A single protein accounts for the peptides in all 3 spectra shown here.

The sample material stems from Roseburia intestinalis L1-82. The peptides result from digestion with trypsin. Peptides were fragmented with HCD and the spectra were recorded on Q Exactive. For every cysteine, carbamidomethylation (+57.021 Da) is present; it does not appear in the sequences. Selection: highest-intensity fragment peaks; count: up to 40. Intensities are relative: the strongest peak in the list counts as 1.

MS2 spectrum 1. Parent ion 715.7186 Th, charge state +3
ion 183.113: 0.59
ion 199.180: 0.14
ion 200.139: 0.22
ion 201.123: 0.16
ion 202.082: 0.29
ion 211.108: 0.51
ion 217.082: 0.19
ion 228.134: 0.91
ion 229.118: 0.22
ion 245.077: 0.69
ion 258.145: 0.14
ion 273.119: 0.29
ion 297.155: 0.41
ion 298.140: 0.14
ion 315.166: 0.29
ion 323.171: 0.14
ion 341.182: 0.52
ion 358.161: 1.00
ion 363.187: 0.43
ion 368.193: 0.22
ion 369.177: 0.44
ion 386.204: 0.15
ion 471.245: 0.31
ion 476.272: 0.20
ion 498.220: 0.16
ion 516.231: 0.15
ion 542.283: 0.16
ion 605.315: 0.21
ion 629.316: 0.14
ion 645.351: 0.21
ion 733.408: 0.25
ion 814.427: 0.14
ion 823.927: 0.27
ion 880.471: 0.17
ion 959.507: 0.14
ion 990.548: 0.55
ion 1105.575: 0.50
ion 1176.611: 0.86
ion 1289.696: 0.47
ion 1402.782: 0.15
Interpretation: LNSAIDELLADGTVKEISEK (very high, 99%)
Annotated peaks: 363.187 -> y3; 476.272 -> y4; 605.315 -> y5; 733.408 -> y6; 990.548 -> y9; 1105.575 -> y10; 1176.611 -> y11; 1289.696 -> y12; 645.351 -> y12^2; 1402.782 -> y13; 823.927 -> y15^2; 880.471 -> y16^2; 959.507 -> y18^2; 228.134 -> b2; 315.166 -> b3; 386.204 -> b4; 258.145 -> y2-18; 211.108 -> b2-17; 297.155 -> b3-18; 298.140 -> b3-17; 368.193 -> b4-18; 369.177 -> b4-17; 200.139 -> a2; 183.113 -> int(TV-18); 201.123 -> int(TV); 202.082 -> int(NS); 217.082 -> int(SE); 229.118 -> int(ID); 245.077 -> int(DE); 273.119 -> int(NSA); 358.161 -> int(IDE); 471.245 -> int(IDEL)

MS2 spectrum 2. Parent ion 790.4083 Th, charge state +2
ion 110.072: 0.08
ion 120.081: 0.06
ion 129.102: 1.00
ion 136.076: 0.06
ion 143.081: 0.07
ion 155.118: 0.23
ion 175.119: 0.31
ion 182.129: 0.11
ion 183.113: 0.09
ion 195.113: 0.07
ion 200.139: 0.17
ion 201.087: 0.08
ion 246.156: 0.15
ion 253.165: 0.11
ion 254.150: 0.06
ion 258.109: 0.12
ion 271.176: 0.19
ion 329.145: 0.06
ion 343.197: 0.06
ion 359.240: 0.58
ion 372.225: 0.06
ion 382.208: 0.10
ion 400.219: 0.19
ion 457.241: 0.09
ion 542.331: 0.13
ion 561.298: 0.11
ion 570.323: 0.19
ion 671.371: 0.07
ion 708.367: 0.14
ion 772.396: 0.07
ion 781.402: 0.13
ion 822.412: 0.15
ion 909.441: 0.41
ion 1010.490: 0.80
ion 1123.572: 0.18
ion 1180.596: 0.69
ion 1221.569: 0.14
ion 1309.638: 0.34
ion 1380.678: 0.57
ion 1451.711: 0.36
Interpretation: KAAEGLTSNFSDIAR (very high, 99%)
Annotated peaks: 175.119 -> y1; 246.156 -> y2; 359.240 -> y3; 561.298 -> y5; 708.367 -> y6; 822.412 -> y7; 909.441 -> y8; 1010.490 -> y9; 1123.572 -> y10; 1180.596 -> y11; 1309.638 -> y12; 1380.678 -> y13; 1451.711 -> y14; 200.139 -> b2; 271.176 -> b3; 400.219 -> b4; 457.241 -> b5; 570.323 -> b6; 671.371 -> b7; 1221.569 -> b12; 182.129 -> b2-18; 183.113 -> b2-17; 253.165 -> b3-18; 254.150 -> b3-17; 382.208 -> b4-18; 372.225 -> a4; 542.331 -> a6; 781.402 -> prec-18^2; 143.081 -> int(AA); 201.087 -> int(AE); 258.109 -> int(AEG); 329.145 -> int(AAEG); 120.081 -> imm F

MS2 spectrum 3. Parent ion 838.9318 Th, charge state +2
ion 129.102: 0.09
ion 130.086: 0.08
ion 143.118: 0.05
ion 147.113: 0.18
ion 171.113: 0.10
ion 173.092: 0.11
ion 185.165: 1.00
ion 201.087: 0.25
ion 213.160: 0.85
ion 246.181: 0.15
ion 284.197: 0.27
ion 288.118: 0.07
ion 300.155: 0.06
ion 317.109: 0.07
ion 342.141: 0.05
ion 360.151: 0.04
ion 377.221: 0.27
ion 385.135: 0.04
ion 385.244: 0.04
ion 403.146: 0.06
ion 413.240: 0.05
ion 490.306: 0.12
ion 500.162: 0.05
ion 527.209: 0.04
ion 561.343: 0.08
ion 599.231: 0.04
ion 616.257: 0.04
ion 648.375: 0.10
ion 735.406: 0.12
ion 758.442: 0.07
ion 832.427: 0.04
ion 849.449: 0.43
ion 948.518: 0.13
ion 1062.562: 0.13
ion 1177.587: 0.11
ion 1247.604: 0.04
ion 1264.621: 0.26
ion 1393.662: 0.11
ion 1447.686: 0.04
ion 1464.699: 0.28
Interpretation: IVAESDNVNSSAIMVK (very high, 99%)
Annotated peaks: 147.113 -> y1; 246.181 -> y2; 377.221 -> y3; 490.306 -> y4; 561.343 -> y5; 648.375 -> y6; 735.406 -> y7; 849.449 -> y8; 948.518 -> y9; 1062.562 -> y10; 1177.587 -> y11; 1264.621 -> y12; 1393.662 -> y13; 1464.699 -> y14; 213.160 -> b2; 284.197 -> b3; 413.240 -> b4; 129.102 -> y1-18; 130.086 -> y1-17; 832.427 -> y8-17; 1247.604 -> y12-17; 1447.686 -> y14-17; 185.165 -> a2; 385.244 -> a4; 143.118 -> int(VA-28); 171.113 -> int(VA); 173.092 -> int(AE-28); 201.087 -> int(AE); 288.118 -> int(AES); 300.155 -> int(VAE); 317.109 -> int(SDN); 360.151 -> int(NSSA); 403.146 -> int(AESD)

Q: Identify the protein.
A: ABC transporter, substrate-binding protein, family 3 (RIL182_00217, C7GCP2).

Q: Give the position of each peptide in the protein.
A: KAAEGLTSNFSDIAR (168-182), IVAESDNVNSSAIMVK (231-246), LNSAIDELLADGTVKEISEK (256-275).

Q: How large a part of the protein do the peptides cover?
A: 18% coverage, from 51 of 284 residues.